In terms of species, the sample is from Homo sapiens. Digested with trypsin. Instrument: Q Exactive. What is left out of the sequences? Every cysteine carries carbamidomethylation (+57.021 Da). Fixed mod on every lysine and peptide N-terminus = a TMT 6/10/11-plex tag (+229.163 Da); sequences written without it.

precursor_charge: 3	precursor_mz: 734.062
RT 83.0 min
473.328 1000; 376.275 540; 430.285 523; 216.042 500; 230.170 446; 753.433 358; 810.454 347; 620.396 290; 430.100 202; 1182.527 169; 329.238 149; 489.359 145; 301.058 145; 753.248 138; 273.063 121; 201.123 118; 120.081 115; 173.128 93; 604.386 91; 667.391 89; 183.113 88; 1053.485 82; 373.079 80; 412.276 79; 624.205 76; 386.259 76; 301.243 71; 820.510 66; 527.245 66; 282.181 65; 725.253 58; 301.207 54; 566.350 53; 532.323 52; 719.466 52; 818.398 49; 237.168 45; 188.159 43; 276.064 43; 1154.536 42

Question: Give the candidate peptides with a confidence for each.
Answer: VTPPEGY(ph)EVVTVFPK [confident]

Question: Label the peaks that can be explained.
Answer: 120.081 is imm. F; 173.128 is internal-VT-CO; 183.113 is internal-VT-H2O; 201.123 is internal-VT; 216.042 is imm. Y(ph); 230.170 is cleaved tag; 237.168 is y2++; 273.063 is internal-GY(ph)-CO; 301.058 is internal-GY(ph); 301.243 is a1+; 329.238 is b1+; 373.079 is internal-Y(ph)E; 376.275 is y1+; 412.276 is b2-H2O+; 430.100 is internal-EGY(ph); 430.285 is b2+; 473.328 is y2+; 620.396 is y3+; 624.205 is internal-PPEGY(ph); 719.466 is y4+; 753.248 is internal-PPEGY(ph)E; 753.433 is b5+; 810.454 is b6+; 820.510 is y5+; 1053.485 is b7+; 1154.536 is a8+; 1182.527 is b8+

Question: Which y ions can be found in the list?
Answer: y1, y2, y3, y4 and y5.

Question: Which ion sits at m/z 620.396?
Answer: At m/z 620.396 the ion is y3+, which denotes the last 3 residues (FPK), charge 1+.